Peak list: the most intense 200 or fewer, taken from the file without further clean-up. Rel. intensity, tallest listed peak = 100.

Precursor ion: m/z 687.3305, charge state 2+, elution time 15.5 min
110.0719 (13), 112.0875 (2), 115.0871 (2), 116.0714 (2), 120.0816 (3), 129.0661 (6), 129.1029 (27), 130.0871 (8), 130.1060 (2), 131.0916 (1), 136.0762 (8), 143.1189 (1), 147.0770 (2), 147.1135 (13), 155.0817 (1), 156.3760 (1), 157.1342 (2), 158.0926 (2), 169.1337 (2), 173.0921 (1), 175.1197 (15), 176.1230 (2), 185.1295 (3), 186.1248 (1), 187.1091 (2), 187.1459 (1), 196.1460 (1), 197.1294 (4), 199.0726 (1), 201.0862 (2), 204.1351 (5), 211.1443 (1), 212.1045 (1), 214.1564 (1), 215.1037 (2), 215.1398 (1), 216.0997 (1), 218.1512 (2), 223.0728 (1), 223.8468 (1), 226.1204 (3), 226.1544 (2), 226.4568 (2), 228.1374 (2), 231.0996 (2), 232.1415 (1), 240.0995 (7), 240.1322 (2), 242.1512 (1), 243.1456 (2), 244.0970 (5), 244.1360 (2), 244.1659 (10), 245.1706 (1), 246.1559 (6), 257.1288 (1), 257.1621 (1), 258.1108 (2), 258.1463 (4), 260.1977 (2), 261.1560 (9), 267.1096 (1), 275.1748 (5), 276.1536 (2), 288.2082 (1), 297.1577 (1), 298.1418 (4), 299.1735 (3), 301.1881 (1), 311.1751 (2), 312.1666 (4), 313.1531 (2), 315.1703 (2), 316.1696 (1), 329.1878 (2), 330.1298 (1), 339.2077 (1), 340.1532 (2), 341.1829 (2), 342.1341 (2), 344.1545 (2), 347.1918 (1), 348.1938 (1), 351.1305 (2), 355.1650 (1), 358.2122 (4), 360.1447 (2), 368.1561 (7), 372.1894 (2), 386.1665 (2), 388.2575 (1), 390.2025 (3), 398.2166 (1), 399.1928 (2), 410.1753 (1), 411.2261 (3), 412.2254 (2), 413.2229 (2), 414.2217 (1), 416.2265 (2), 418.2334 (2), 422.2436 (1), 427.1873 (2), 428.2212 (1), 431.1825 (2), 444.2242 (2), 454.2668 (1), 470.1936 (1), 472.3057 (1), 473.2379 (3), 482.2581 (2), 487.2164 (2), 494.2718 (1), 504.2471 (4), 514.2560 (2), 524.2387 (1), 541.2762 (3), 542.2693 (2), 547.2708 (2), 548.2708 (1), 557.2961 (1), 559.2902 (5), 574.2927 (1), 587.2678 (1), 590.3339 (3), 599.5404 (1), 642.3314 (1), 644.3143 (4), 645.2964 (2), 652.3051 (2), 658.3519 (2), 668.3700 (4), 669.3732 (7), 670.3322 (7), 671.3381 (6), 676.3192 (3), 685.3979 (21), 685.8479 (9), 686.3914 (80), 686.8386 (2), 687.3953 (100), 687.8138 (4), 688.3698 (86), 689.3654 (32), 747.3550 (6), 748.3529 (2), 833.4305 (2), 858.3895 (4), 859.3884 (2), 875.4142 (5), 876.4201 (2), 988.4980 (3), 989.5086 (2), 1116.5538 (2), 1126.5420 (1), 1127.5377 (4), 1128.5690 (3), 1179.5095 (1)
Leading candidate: EQQIQAEEAAEK
Conf.: very high, 99%
Other candidates: none close
Theoretical neutral mass: 1372.6470 Da
Error: -0.4 ppm
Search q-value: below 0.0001
Neutral mass: 1372.646 Da
Stretches of unproven order: E1-Q2
Explained peaks: 129.1029 is y1-H2O, 130.0871 is y1-NH3, 130.1060 is y1-H2O isotope, 131.0916 is y1-NH3 isotope, 147.1135 is y1, 240.0995 is b2-H2O, 258.1108 is b2, 258.1463 is y2-H2O, 276.1536 is y2, 329.1878 is y3-H2O, 347.1918 is y3, 368.1561 is b3-H2O, 386.1665 is b3, 418.2334 is y4, 547.2708 is y5, 676.3192 is y6, 747.3550 is y7, 748.3529 is y7 isotope, 858.3895 is y8-NH3, 859.3884 is y8-NH3 isotope, 875.4142 is y8, 876.4201 is y8 isotope, 988.4980 is y9, 989.5086 is y9 isotope, 1116.5538 is y10

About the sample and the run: Enzyme used for proteolysis: trypsin. Fragmentation mode: HCD.